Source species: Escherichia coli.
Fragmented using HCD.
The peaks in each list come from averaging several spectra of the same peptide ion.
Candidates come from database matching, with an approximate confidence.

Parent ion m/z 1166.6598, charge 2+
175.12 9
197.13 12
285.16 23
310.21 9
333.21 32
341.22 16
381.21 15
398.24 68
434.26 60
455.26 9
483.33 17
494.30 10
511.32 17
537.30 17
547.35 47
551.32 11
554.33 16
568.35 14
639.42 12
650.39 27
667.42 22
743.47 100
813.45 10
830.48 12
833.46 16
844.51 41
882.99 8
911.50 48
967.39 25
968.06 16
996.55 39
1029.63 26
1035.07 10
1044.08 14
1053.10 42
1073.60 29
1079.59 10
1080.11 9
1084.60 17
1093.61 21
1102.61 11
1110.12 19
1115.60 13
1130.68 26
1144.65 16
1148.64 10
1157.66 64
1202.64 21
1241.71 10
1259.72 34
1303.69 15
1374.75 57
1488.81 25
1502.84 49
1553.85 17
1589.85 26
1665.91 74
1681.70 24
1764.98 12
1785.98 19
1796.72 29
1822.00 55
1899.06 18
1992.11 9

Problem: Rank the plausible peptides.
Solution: INLGIGVYKDETGKTPVLTSVK
Assignment confidence: 99%
Also possible: none found

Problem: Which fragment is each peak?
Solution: 197.13 is int. PV, 285.16 is int. NLG, 310.21 is int. PVL, 333.21 is y3, 341.22 is b3, 381.21 is b4-NH3, 398.24 is b4, 434.26 is y4, 483.33 is a5, 494.30 is b5-NH3, 511.32 is b5, 547.35 is y5, 551.32 is b6-NH3, 568.35 is b6, 639.42 is a7, 650.39 is b7-NH3, 667.42 is b7, 743.47 is y7, 813.45 is b8-NH3, 830.48 is b8, 833.46 is y15²⁺, 844.51 is y8, 882.99 is y16²⁺, 911.50 is y17²⁺, 996.55 is y19²⁺, 1029.63 is y10, 1035.07 is b20-H2O²⁺, 1044.08 is b20²⁺, 1053.10 is y20²⁺, 1073.60 is b10, 1084.60 is b21-H2O²⁺, 1093.61 is b21²⁺, 1110.12 is y21²⁺, 1130.68 is y11, 1157.66 is p-H2O²⁺, 1202.64 is b11, 1241.71 is y12-H2O, 1259.72 is y12, 1303.69 is b12, 1374.75 is y13, 1488.81 is b14, 1502.84 is y14, 1589.85 is b15, 1665.91 is y15, 1764.98 is y16, 1785.98 is b17, 1822.00 is y17, 1899.06 is b18, 1992.11 is y19

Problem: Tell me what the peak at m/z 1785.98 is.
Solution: mz=1785.98; ion=b17; description=the first 17 residues (INLGIGVYKDETGKTPV), charge 1+

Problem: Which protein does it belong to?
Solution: Aspartate aminotransferase (aspC, P00509), residues 29 to 50.

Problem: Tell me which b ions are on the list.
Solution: b3, b4, b5, b6, b7, b8, b10, b11, b12, b14, b15, b17, b18, b20 and b21.

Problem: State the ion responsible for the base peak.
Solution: m/z 743.47 is assigned as y7, that is, the last 7 residues (PVLTSVK), charge 1+.